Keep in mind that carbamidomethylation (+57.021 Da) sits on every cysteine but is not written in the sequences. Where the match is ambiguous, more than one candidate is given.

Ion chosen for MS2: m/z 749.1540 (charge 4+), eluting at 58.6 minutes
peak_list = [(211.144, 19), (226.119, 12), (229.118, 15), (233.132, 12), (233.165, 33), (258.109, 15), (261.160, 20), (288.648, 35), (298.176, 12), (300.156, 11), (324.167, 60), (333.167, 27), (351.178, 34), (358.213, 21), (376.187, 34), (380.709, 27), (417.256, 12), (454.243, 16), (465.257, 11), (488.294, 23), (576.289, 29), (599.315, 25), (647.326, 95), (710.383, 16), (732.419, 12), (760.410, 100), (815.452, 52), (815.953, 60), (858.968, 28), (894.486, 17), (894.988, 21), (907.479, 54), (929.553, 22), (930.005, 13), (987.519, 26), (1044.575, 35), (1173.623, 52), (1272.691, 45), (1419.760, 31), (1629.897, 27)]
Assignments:
- 417.256: y3
- 488.294: y4
- 929.553: y8
- 1044.575: y9
- 1173.623: y10
- 1272.691: y11
- 1419.760: y12
- 710.383: y12++
- 1629.897: y14
- 815.452: y14++
- 858.968: y15++
- 894.486: y16++
- 930.005: y17++
- 987.519: y18++
- 351.178: b3
- 576.289: b5
- 288.648: b5++
- 647.326: b6
- 324.167: b6++
- 760.410: b7
- 380.709: b7++
- 907.479: b8
- 454.243: b8++
- 333.167: b3-H2O
- 732.419: a7
- 211.144: internal-PL
- 226.119: internal-PQ
- 229.118: internal-ID
- 233.165: internal-IF-CO
- 258.109: internal-DAA
- 261.160: internal-IF
- 298.176: internal-SPL
- 300.156: internal-IDA
- 358.213: internal-PLF
- 376.187: internal-FID
- 815.953: y14++ 13C
- 894.988: y16++ 13C
Best match: HVNPQAIFIDAASPLFVEDISQIANKR
Confidence: 99%
PTMs: none; Formula: C135H213N37O40; Theoretical neutral mass: 2992.5771 Da; Error: +3.3 ppm; Species: Coprothermobacter proteolyticus; Observed mass: 2992.587 Da

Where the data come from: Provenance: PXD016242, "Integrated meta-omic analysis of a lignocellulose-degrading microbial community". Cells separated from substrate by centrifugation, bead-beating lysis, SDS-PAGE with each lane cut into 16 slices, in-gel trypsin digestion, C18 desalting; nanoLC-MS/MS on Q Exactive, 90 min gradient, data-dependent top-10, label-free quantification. Experimental condition: organism: SEM1b microbial consortium (Ruminiclostridium thermocellum, Coprothermobacter proteolyticus, Methanothermobacter thermautotrophicus and others); material: cells from culture; medium: spruce cellulose medium; time: 23 h. Proteins were cut into peptides with trypsin. These are HCD spectra acquired on Q Exactive.